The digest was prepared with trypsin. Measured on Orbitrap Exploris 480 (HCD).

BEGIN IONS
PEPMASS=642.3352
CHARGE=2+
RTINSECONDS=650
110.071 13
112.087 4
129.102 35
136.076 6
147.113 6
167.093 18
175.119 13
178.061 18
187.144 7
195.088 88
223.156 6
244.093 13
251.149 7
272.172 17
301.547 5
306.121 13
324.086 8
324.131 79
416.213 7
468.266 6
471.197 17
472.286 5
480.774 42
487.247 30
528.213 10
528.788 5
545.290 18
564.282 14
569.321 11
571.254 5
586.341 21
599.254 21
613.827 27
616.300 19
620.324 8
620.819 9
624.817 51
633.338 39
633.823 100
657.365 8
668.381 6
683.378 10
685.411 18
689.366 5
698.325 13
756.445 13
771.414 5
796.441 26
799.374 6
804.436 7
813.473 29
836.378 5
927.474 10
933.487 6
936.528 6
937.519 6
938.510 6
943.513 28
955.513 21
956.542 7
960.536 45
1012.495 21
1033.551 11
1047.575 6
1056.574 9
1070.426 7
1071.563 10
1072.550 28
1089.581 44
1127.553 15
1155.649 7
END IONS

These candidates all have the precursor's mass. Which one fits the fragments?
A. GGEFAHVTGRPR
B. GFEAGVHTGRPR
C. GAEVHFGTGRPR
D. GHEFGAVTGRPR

D (GHEFGAVTGRPR). The counts of b and y ions that match are 10 for A, 7 for B, 8 for C and 19 for D.

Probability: 0.99
Peaks accounted for: imm(H) = 110.071 | imm(R-NH3) = 112.087 | a2+ = 167.093 | y1+ = 175.119 | b2+ = 195.088 | y2+ = 272.172 | b3-H2O+ = 306.121 | b3+ = 324.131 | y4-NH3+ = 468.266 | b4+ = 471.197 | y9++ = 480.774 | b5+ = 528.213 | y10++ = 545.290 | y5-NH3+ = 569.321 | y5+ = 586.341 | b6+ = 599.254 | y11++ = 613.827 | precursor-H2O++ = 633.338 | precursor-NH3++ = 633.823 | y6-NH3+ = 668.381 | y6+ = 685.411 | b7+ = 698.325 | y7+ = 756.445 | y8-NH3+ = 796.441 | b8+ = 799.374 | y8+ = 813.473 | y9-NH3+ = 943.513 | y9+ = 960.536 | b10+ = 1012.495 | y10-H2O+ = 1071.563 | y10-NH3+ = 1072.550 | y10+ = 1089.581